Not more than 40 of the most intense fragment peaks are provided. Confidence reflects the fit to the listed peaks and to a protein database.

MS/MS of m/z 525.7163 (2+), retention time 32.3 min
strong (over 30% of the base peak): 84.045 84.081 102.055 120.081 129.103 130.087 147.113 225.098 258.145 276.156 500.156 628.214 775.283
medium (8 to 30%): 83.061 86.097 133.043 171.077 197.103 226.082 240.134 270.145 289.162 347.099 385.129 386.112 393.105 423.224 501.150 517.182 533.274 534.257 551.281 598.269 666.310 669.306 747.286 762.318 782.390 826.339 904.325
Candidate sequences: unknown
Neutral mass: 1049.418 Da

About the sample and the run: Sample organism: Mus musculus. Experimental condition: material: whole brain lysate immunoprecipitate; treatment: anti-Gαo IP, GDP; dose: 100 µM nucleotide; extract: gel plug in-gel tryptic digest. Proteins were proteolysed with trypsin. Fragmentation by HCD; spectra measured on Q Exactive Plus.